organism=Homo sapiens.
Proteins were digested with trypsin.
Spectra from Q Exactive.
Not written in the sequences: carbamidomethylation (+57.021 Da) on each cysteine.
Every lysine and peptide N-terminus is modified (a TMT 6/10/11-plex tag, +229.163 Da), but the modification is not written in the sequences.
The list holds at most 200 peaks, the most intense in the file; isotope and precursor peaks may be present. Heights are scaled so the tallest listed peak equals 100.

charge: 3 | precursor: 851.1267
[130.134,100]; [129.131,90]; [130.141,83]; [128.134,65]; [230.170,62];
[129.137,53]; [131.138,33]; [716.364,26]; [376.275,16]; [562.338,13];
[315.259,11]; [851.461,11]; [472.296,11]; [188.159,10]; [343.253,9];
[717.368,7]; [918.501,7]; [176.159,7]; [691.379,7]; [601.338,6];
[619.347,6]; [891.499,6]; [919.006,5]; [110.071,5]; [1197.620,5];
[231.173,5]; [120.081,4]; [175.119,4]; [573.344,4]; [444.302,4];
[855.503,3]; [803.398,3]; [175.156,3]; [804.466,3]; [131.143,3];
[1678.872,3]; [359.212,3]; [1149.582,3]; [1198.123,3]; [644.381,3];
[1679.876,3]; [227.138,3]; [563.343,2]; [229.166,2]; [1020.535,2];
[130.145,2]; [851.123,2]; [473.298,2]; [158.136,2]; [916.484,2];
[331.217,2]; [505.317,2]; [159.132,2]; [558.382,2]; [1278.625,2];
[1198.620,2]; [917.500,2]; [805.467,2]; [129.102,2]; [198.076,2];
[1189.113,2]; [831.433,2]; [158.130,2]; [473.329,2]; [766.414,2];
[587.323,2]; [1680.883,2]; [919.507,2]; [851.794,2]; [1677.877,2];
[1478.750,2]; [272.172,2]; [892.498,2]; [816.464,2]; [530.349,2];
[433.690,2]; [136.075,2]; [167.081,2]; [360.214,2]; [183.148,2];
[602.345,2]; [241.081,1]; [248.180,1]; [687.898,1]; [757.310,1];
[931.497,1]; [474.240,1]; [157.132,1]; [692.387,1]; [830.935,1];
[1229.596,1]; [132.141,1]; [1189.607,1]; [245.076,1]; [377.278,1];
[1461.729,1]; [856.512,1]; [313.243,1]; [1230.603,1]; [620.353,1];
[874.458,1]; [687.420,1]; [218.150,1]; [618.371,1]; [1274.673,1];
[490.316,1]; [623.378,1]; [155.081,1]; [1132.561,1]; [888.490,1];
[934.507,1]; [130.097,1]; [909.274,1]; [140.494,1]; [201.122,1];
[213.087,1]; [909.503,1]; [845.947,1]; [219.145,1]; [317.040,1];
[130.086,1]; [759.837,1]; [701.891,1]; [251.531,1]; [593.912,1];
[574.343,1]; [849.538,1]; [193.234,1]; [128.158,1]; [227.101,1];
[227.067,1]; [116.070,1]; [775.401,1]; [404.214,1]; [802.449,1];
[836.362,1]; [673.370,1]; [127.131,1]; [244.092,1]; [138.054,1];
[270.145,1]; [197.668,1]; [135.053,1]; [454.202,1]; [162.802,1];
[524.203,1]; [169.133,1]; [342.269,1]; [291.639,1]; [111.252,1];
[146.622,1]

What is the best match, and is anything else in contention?
IEEN(+0.98)SLKEEESIEGEK (confident)

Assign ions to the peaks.
376.275 y(1); 505.317 y(2); 562.338 y(3); 691.379 y(4); 804.466 y(5); 891.499 y(6); 1020.535 y(7); 1149.582 y(8); 1278.625 y(9); 918.501 y(12)^2; 343.253 b(1); 472.296 b(2); 601.338 b(3); 716.364 b(4); 803.398 b(5); 916.484 b(6); 701.891 b(8)^2; 766.414 b(9)^2; 830.935 b(10)^2; 874.458 b(11)^2; 673.370 y(4)-H2O; 1132.561 y(8)-NH3; 909.503 y(12)-H2O^2; 315.259 a(1); 444.302 a(2); 573.344 a(3); 775.401 a(5); 888.490 a(6); 851.123 precursor^3; 201.122 int SL; 227.067 int EN(+0.98)-H2O; 245.076 int EN(+0.98); 558.382 int SLK; 687.420 int SLKE; 230.170 intact tag; 127.131 reporter; 128.134 reporter; 129.131 reporter; 129.137 reporter; 130.134 reporter; 130.141 reporter; 130.145 reporter; 131.138 reporter; 131.143 reporter; 132.141 reporter 13C; 231.173 intact tag 13C; 377.278 y(1) 13C; 473.298 b(2) 13C; 563.343 y(3) 13C; 574.343 a(3) 13C; 602.345 b(3) 13C; 692.387 y(4) 13C; 717.368 b(4) 13C; 805.467 y(5) 13C; 831.433 b(10)^2 13C; 892.498 y(6) 13C; 919.006 y(12)^2 13C; 919.507 y(12)^2 13C2

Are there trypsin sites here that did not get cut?
1 missed, following K7.